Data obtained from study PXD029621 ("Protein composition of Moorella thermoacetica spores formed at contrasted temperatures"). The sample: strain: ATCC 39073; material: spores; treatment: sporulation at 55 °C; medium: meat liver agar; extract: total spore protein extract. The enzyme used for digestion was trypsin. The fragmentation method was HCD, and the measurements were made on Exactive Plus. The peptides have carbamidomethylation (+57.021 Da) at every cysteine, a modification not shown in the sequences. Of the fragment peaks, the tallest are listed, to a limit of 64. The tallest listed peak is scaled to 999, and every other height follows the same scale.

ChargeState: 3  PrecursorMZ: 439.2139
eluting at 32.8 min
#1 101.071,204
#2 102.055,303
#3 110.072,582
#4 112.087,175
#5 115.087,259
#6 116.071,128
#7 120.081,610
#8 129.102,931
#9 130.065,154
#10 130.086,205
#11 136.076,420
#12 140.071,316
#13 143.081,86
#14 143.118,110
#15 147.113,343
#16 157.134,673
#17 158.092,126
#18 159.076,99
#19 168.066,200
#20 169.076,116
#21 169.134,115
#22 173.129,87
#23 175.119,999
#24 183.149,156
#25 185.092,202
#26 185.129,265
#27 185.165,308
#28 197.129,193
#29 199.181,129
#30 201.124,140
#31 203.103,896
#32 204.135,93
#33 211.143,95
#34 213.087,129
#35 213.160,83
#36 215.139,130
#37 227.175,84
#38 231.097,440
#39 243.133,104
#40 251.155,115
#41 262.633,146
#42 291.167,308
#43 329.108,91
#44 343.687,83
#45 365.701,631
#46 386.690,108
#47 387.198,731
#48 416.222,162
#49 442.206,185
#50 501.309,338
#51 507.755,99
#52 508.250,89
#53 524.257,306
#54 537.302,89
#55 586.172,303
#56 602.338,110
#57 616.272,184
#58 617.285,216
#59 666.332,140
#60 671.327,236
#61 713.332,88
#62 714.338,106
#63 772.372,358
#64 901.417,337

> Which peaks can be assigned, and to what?
E immonium	102.06
H immonium	110.07
R-NH3 immonium	112.09
F immonium	120.08
y1-NH3+	158.09
y1+	175.12
a2+	203.10
b2-H2O+	213.09
b2+	231.10
y4++	262.63
y6++	386.69
y3+	387.20
y7-H2O++	442.21
y8++	507.76
y4+	524.26
y5+	671.33
y6+	772.37
y7+	901.42

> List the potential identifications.
TEALETFHPDR
Match confidence: 99%